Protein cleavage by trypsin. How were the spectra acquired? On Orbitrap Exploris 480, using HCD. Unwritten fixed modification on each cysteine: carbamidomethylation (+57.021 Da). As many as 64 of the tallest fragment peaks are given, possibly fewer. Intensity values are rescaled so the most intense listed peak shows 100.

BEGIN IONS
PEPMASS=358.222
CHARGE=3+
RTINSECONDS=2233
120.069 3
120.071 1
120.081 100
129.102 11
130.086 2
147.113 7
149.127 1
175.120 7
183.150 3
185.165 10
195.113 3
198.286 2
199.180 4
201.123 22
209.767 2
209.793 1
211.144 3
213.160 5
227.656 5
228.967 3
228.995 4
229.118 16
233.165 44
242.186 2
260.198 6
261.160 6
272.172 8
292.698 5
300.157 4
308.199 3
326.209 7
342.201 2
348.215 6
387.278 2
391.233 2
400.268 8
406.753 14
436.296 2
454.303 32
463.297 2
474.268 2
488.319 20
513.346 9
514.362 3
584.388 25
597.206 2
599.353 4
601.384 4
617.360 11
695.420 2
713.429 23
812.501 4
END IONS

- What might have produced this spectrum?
  #1 FIVEALKPR - confident

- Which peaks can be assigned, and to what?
  175.120 → y1
272.172 → y2
400.268 → y3
513.346 → y4
584.388 → y5
292.698 → y5^2
713.429 → y6
812.501 → y7
406.753 → y7^2
463.297 → y8^2
261.160 → b2
695.420 → y6-18
348.215 → y6-18^2
233.165 → a2
185.165 → int IV-28
201.123 → int VE-28
213.160 → int IV
229.118 → int VE
242.186 → int LK
300.157 → int VEA
342.201 → int IVE
120.081 → Imm-F

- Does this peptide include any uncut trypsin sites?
  None present.

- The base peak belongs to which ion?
  The signal at m/z 120.081 is annotated Imm-F: the immonium ion of phenylalanine.

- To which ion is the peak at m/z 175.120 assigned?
  m/z 175.120 is labelled y1, which refers to the last residue (R), charge 1+.